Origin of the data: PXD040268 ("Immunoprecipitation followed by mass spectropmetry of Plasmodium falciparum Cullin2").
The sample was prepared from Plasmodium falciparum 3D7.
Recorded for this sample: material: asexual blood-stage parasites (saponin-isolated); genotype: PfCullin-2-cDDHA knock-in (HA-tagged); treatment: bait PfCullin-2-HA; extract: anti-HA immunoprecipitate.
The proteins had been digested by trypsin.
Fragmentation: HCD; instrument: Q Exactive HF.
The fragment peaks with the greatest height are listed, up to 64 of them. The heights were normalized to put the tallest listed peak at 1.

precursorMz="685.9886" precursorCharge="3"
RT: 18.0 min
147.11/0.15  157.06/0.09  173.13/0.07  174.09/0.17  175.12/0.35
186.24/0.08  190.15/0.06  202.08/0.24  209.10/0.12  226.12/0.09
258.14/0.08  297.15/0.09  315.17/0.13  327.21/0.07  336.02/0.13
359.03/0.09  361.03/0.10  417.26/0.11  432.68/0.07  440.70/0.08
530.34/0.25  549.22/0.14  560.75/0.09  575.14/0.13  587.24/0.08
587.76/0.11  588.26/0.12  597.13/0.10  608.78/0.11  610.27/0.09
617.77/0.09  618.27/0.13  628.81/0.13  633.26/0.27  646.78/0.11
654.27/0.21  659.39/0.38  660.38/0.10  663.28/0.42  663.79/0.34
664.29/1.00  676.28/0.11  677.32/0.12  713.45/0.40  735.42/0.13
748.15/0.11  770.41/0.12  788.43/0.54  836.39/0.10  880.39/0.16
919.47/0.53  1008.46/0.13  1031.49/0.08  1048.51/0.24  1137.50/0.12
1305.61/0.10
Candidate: NSLAHNNEQEMEELNKR
How sure: 0.99
Mods: none; Calculated monoisotopic mass: 2054.9440 Da; Share of listed intensity explained: 39%; Bond coverage: 11 of 16; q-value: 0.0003; Source protein: FACT complex subunit (PF3D7_0517400, Q8I3T4); Neutral mass: 2054.944 Da; Stretches of unproven order: N1-S2, A4-N7, N15-K16
Annotated peaks:
147.11/0.15[?]  157.06/0.09[?]  173.13/0.07[?]  174.09/0.17[a2+]  175.12/0.35[y1+]
186.24/0.08[?]  190.15/0.06[?]  202.08/0.24[b2+]  209.10/0.12[?]  226.12/0.09[?]
258.14/0.08[?]  297.15/0.09[b3-H2O+]  315.17/0.13[b3+]  327.21/0.07[?]  336.02/0.13[?]
359.03/0.09[?]  361.03/0.10[?]  417.26/0.11[y3+]  432.68/0.07[?]  440.70/0.08[b8++]
530.34/0.25[y4+]  549.22/0.14[?]  560.75/0.09[?]  575.14/0.13[?]  587.24/0.08[?]
587.76/0.11[?]  588.26/0.12[?]  597.13/0.10[?]  608.78/0.11[?]  610.27/0.09[?]
617.77/0.09[?]  618.27/0.13[?]  628.81/0.13[?]  633.26/0.27[?]  646.78/0.11[?]
654.27/0.21[?]  659.39/0.38[y5+]  660.38/0.10[?]  663.28/0.42[?]  663.79/0.34[?]
664.29/1.00[?]  676.28/0.11[?]  677.32/0.12[?]  713.45/0.40[?]  735.42/0.13[?]
748.15/0.11[?]  770.41/0.12[y6-H2O+]  788.43/0.54[y6+]  836.39/0.10[?]  880.39/0.16[b8+]
919.47/0.53[y7+]  1008.46/0.13[b9+]  1031.49/0.08[y8-NH3+]  1048.51/0.24[y8+]  1137.50/0.12[b10+]
1305.61/0.10[y10+]